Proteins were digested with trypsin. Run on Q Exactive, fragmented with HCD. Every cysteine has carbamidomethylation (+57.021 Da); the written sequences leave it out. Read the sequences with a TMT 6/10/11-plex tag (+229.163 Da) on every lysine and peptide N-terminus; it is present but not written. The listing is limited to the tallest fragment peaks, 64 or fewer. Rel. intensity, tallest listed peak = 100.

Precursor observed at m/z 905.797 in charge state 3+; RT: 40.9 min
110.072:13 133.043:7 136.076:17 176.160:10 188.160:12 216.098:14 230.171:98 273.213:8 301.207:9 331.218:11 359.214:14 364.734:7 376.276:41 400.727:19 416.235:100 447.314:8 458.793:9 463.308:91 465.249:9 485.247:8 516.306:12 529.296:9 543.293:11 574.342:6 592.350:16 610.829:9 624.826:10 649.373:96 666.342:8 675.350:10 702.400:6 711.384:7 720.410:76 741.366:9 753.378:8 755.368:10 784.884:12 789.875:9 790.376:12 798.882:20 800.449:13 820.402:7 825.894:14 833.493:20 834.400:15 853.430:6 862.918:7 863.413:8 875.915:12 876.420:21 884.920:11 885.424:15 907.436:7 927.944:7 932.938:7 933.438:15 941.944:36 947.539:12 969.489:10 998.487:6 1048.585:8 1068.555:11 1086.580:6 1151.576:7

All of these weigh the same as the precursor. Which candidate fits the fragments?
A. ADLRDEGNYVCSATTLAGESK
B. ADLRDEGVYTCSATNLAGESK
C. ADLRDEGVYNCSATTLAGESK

Option: B; peptide: ADLRDEGVYTCSATNLAGESK. Count of matched b and y ions: 13 for A, 22 for B and 15 for C.

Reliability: almost certain
Matched peaks: 376.28 -> y1 | 463.31 -> y2 | 592.35 -> y3 | 649.37 -> y4 | 720.41 -> y5 | 833.49 -> y6 | 947.54 -> y7 | 1048.59 -> y8 | 301.21 -> b1 | 416.24 -> b2 | 800.45 -> b5 | 400.73 -> b5++ | 465.25 -> b6++ | 543.29 -> b8++ | 624.83 -> b9++ | 675.35 -> b10++ | 755.37 -> b11++ | 798.88 -> b12++ | 834.40 -> b13++ | 884.92 -> b14++ | 941.94 -> b15++ | 998.49 -> b16++ | 574.34 -> y3-H2O | 702.40 -> y5-H2O | 969.49 -> b7-NH3 | 485.25 -> b7-NH3++ | 1068.56 -> b8-NH3 | 666.34 -> b10-H2O++ | 789.88 -> b12-H2O++ | 825.89 -> b13-NH3++ | 875.92 -> b14-H2O++ | 932.94 -> b15-H2O++ | 933.44 -> b15-NH3++ | 273.21 -> a1 | 216.10 -> internal TN | 133.04 -> imm(C(cam)) | 136.08 -> imm(Y) | 230.17 -> whole tag | 790.38 -> b12-H2O++ isotope | 876.42 -> b14-H2O++ isotope | 885.42 -> b14++ isotope